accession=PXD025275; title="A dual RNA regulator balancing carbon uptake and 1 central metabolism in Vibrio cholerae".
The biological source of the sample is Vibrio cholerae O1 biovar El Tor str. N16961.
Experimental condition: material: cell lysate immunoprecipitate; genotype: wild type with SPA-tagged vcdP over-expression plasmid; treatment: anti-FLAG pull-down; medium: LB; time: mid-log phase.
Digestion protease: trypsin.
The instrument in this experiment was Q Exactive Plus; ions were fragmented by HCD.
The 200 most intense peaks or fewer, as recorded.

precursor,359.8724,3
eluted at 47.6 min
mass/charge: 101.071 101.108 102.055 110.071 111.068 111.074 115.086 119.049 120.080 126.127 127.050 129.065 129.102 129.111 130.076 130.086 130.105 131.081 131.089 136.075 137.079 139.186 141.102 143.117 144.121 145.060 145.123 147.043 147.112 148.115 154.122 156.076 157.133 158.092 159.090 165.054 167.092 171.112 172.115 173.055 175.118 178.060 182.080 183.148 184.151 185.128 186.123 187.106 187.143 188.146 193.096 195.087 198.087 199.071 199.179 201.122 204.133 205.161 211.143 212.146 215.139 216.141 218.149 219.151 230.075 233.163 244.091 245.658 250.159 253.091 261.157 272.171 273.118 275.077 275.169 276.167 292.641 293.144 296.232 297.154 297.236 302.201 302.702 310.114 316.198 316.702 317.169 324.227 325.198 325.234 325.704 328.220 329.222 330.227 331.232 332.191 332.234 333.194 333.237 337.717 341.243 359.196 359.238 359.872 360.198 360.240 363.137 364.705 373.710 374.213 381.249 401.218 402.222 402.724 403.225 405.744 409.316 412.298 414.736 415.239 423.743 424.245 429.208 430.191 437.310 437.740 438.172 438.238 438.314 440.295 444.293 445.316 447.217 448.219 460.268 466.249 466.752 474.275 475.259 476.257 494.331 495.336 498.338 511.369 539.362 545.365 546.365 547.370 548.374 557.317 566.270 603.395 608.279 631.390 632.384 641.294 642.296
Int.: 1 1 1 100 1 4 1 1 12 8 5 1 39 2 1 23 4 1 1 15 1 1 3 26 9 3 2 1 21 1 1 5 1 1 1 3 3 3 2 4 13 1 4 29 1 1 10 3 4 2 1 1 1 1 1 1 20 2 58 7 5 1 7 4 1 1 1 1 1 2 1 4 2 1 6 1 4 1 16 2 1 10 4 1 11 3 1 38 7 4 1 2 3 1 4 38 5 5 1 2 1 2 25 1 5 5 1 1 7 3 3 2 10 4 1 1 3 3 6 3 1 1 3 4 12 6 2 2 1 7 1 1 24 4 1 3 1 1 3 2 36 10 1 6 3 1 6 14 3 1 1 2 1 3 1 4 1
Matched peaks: 147.112 y1; 204.133 y2; 261.157 y3; 631.390 y6; 316.198 y6++; 447.217 b4; 437.740 b8++; 466.249 b9++; 129.102 y1-H2O; 130.086 y1-NH3; 186.123 y2-H2O; 187.106 y2-NH3; 429.208 b4-H2O; 359.872 precursor+++; 101.108 K immonium; 120.080 F immonium; 129.111 R immonium; 131.089 y1-NH3 iso1; 148.115 y1 iso1; 316.702 y6++ iso1; 438.238 b8++ iso1; 448.219 b4 iso1; 466.752 b9++ iso1
Proposed peptides:
1) TFPTLRTGGK, probability 75%
Measured neutral mass: 1076.595 Da